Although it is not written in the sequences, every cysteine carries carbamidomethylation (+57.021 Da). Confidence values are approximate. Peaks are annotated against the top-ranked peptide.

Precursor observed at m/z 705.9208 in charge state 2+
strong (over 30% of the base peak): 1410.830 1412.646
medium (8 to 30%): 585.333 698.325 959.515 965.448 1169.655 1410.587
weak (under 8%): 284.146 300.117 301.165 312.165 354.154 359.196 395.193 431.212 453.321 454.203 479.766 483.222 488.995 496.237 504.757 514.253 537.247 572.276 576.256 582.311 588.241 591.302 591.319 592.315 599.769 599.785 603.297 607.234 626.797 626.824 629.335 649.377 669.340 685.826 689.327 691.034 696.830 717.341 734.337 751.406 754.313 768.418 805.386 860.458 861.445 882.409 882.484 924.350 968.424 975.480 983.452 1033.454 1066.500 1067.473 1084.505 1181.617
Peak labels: [(860.458, "y8"), (959.515, "y9 +V"), (1169.655, "y11 +PI"), (585.333, "y11 2+"), (649.377, "y12 2+ +K"), (1410.830, "precursor")]
Suggested sequence: IKPIVEETVVAGR
Probability: 90%
Mods: none | Molecular formula: C63H111N17O19 | Theoretical neutral mass: 1409.8242 Da | Precursor mass error: +2.0 ppm | Bonds covered: 4 of 12 | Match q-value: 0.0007 | Measured neutral mass: 1409.827 Da | Order taken from the database: P3-I4, E6-R13

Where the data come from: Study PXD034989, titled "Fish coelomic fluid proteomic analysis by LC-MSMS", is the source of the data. The sample: organism: Oncorhynchus mykiss. Digestion protease: trypsin. These spectra were measured on timsTOF Pro.